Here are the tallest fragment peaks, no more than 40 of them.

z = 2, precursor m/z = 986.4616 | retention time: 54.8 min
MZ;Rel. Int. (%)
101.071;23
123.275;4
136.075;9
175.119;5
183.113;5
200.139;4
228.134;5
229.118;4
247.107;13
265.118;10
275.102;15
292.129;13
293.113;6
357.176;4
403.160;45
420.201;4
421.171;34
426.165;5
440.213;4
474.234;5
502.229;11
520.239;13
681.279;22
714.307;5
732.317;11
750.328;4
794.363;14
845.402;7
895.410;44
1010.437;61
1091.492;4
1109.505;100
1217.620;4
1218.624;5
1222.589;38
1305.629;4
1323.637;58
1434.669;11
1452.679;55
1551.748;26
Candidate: EYQVETIVDTLC[+57.0215]TNMR [almost certain, 99%]
Mods: carbamidomethylation on C12; Formula: C82H134N22O30S2; Matched intensity: 91%; Cleavages seen: 12 of 15; From protein: Cullin-associated NEDD8-dissociated protein 2 (CAND2, O75155); Position in protein: 81-96; Order taken from the database: E1-Y2, C12-T13, N14-M15
Fragment ions: 175.119 [y1], 420.201 [y3], 681.279 [y5], 794.363 [y6], 895.410 [y7], 1010.437 [y8], 1109.505 [y9], 1222.589 [y10], 1323.637 [y11], 1452.679 [y12], 1551.748 [y13], 293.113 [b2], 421.171 [b3], 520.239 [b4], 750.328 [b6], 1091.492 [y9-H2O], 1305.629 [y11-H2O], 275.102 [b2-H2O], 403.160 [b3-H2O], 502.229 [b4-H2O], 732.317 [b6-H2O], 845.402 [b7-H2O], 265.118 [a2], 200.139 [internal QV-CO], 228.134 [internal QV], 229.118 [internal VE], 292.129 [internal YQ], 357.176 [internal QVE], 101.071 [Q immonium], 136.075 [Y immonium]

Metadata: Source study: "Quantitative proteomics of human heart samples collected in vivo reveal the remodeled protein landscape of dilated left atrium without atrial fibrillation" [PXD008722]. The sample comes from Homo sapiens. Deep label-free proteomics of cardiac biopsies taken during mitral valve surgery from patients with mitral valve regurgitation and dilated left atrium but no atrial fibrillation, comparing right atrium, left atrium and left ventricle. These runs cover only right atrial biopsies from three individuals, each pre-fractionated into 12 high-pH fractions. Proteolysis was carried out with trypsin. For these measurements the instrument was Q Exactive and fragmentation was done by HCD.